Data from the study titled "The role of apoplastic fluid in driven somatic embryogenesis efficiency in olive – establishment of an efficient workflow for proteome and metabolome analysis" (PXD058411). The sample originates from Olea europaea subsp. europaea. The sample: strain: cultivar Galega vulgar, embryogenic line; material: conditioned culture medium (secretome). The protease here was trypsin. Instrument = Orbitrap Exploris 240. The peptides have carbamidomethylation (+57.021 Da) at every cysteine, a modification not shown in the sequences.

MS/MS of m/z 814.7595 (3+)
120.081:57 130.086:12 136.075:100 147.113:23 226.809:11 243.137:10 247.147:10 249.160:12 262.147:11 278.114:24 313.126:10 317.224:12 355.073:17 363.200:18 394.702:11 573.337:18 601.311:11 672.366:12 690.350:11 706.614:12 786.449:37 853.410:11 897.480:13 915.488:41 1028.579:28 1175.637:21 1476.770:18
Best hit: GGYIEGIYISDVFLENVQQGIK - very high
Elemental formula: C112H172N26O35; Bond coverage: 11 of 21; Species: Olea europaea; Residues the ladder does not order: G1-Y3, I4-I7, S10-V12, N16-V17, G20-I21
Peak annotations:
120.081 57 Imm-F
130.086 12 y1-NH3
136.075 100 Imm-Y
147.113 23 y1
226.809 11 unknown
243.137 10 internal-IE
247.147 10 internal-VF
249.160 12 unknown
262.147 11 unknown
278.114 24 b3
313.126 10 unknown
317.224 12 y3
355.073 17 unknown
363.200 18 unknown
394.702 11 unknown
573.337 18 y5
601.311 11 unknown
672.366 12 unknown
690.350 11 b7
706.614 12 unknown
786.449 37 y7
853.410 11 b8
897.480 13 y8-H2O
915.488 41 y8
1028.579 28 y9
1175.637 21 y10
1476.770 18 y13